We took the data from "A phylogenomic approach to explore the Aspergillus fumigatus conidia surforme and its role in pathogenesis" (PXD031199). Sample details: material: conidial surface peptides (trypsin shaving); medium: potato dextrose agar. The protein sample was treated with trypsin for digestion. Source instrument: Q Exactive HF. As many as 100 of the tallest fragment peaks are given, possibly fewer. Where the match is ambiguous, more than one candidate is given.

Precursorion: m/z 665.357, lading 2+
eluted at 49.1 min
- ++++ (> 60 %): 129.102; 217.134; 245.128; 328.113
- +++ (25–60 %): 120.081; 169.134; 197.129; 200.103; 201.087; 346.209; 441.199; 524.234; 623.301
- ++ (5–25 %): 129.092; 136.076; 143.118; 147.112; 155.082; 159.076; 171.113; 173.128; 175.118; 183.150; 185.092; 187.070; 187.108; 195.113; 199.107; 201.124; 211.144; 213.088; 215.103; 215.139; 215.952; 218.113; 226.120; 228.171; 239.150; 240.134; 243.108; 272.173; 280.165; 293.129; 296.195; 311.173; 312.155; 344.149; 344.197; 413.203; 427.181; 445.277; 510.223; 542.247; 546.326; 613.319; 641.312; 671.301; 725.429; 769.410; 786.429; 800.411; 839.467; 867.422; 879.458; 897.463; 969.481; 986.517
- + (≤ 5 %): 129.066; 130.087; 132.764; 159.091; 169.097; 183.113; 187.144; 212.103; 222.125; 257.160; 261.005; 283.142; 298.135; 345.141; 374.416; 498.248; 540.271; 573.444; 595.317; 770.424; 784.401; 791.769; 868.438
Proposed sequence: FPVPDDITVKQA, high
Modified residues: none | Cleavages seen: 7 of 11 | Cleavage: one end was not made by the enzyme | Residues the ladder does not order: F1-P2, P4-D6, Q11-A12
Ion assignments: 120.081 F immonium; 200.103 y2-H2O; 201.087 y2-NH3; 217.134 a2; 218.113 y2; 245.128 b2; 312.155 internal VPD; 328.113 internal PDD; 344.197 b3; 346.209 y3; 427.181 internal VPDD; 441.199 internal PDDI; 445.277 y4; 524.234 internal PVPDD; 542.247 internal PDDIT; 546.326 y5; 641.312 internal PDDITV; 671.301 b6; 867.422 b8-H2O; 969.481 y9-NH3; 986.517 y9